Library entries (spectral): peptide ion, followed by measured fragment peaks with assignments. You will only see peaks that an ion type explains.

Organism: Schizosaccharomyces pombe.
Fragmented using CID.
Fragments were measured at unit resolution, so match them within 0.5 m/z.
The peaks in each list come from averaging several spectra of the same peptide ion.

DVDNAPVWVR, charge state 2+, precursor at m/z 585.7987
187.2 [524] = a2
215.2 [495] = b2
274.1 [782] = y2
444.2 [429] = b4
460.3 [1407] = y3
478.7 [525] = y8++
497.3 [398] = b5-H2O
498.2 [1464] = b5-NH3
515.2 [4868] = b5
516.3 [272] = b5 isotope
559.2 [687] = y4
577.0 [3123] = prec-H2O++
656.4 [10000] = y5
657.4 [1148] = y5 isotope
694.3 [429] = b7-NH3
711.4 [523] = b7
727.4 [1693] = y6
728.4 [302] = y6 isotope
841.5 [942] = y7
880.4 [518] = b8-NH3
897.4 [546] = b8
939.5 [473] = y8-NH3
956.5 [3152] = y8
957.5 [534] = y8 isotope
979.5 [530] = b9-NH3
996.4 [605] = b9
ID confidence: 99%

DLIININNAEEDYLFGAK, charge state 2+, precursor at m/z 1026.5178
342.3 [1431] = b3
422.4 [1727] = y4
535.3 [1600] = y5
552.4 [1368] = b5-NH3
665.3 [1562] = b6-NH3
682.5 [2979] = b6
698.4 [1266] = y6
813.5 [1768] = y7
856.1 [3938] = y15++
912.4 [1669] = y16++
942.4 [2070] = y8
953.5 [1763] = a9
981.5 [1860] = b9
1071.5 [3391] = y9
1110.5 [1423] = b10
1142.5 [3215] = y10
1143.7 [1252] = y10 isotope
1354.6 [1079] = b12
1370.6 [10000] = y12
1371.6 [3767] = y12 isotope
1483.7 [2627] = y13
1597.6 [5547] = y14
1598.6 [3057] = y14 isotope
1630.8 [1512] = b14
1710.7 [1243] = y15
1777.7 [1865] = b15
ID confidence: 99%